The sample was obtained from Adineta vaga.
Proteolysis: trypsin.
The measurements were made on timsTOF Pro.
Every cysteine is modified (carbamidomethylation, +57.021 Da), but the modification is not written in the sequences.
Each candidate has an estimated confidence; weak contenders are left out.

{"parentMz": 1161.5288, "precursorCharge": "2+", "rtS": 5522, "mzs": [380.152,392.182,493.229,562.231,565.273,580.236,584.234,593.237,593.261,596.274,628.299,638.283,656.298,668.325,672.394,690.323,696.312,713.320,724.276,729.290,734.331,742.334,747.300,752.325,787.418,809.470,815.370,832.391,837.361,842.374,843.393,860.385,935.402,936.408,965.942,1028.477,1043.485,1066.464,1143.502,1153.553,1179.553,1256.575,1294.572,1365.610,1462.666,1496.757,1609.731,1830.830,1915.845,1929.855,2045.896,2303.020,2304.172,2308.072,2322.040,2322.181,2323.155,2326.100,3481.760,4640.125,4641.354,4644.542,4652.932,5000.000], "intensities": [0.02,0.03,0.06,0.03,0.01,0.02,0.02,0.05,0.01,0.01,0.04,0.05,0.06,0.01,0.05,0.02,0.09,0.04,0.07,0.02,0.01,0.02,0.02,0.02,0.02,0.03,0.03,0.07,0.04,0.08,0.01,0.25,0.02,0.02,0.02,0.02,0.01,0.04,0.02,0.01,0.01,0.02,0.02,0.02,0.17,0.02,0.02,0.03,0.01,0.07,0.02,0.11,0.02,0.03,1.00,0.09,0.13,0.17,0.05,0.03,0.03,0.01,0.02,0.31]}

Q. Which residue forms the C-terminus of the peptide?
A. Arginine, symbol R.

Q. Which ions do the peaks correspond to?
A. y4 (593.237), y5 +M (724.276), y6 +L (837.361), y8 +TQ (1066.464), y9 +L (1179.553), y10 +D (1294.572), y11 +A (1365.610), y12 +P (1462.666), y13 +F (1609.731), y16 2+ +TYG (965.942), y17 +D (2045.896), b3 +LYD (392.182), b4 +T (493.229), b5 +Y (656.298), b6 +G (713.320), b7 +F (860.385), b9 +PA (1028.477), b10 +D (1143.502), b11 +L (1256.575), b5-H2O (638.283), b7-H2O (842.374), a5 (628.299), a7 (832.391), prec (2322.040)

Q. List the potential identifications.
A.
1. LYDTYGFPADLTQLMCEER, near certain, 99%